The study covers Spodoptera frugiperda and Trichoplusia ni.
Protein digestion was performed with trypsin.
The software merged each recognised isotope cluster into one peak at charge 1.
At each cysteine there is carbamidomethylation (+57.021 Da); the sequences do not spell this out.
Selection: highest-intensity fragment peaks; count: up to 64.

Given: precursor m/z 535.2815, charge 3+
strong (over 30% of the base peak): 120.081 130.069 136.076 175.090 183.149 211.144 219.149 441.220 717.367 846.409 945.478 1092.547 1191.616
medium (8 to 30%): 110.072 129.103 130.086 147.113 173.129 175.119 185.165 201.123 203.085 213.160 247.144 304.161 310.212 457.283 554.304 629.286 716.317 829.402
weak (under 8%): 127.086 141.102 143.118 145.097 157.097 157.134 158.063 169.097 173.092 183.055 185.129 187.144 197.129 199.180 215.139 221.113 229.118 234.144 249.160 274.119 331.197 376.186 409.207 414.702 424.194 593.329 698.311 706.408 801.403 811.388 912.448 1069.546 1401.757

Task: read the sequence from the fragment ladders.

The precursor at m/z 535.2815, charge 3+, has a neutral mass of 1602.823 Da.

Series: y; read from: C-terminus; start: water plus a proton (19.018):
y1 175.119: +156.101 = R
y2 304.161: +129.042 = E
y3 441.220: +137.059 = H
y4 554.304: +113.084 = L/I
y5 717.367: +163.063 = Y
y6 846.409: +129.042 = E
y7 945.478: +99.069 = V
y8 1092.547: +147.069 = F
y9 1191.616: +99.069 = V
y11 1401.757: +210.141 = a mass that would fit L/I + P
Last y -> MH+ (whole peptide): 202.07 = a mass that would fit A + M, or D + S

From these steps alone: [202.07 Da][210.141 Da]VFVEYLHER. Each L may be isoleucine.

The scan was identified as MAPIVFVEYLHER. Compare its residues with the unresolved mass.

Gap 202.07 -> MA (202.078)
Gap 210.141 -> PI (210.137)
The peptide's calculated mass is 1602.823 Da.

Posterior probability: 0.90
Runners-up: MAPLVFVEYLHER - 0.10
Assigned peaks under the best match: 175.119 (y1) | 304.161 (y2) | 441.220 (y3) | 221.113 (y3^2) | 554.304 (y4) | 717.367 (y5) | 846.409 (y6) | 945.478 (y7) | 1092.547 (y8) | 1191.616 (y9) | 1401.757 (y11) | 203.085 (b2) | 424.194 (y3-NH3) | 414.702 (y6-H2O^2) | 175.090 (a2) | 141.102 (int AP-CO) | 169.097 (int AP) | 183.149 (int PI-CO) | 185.165 (int IV-CO) | 201.123 (int VE-CO) | 211.144 (int PI) | 213.160 (int IV) | 219.149 (int VF-CO) | 229.118 (int VE) | 247.144 (int VF) | 310.212 (int PIV) | 376.186 (int FVE) | 457.283 (int PIVF) | 110.072 (Imm-H) | 120.081 (Imm-F) | 136.076 (Imm-Y)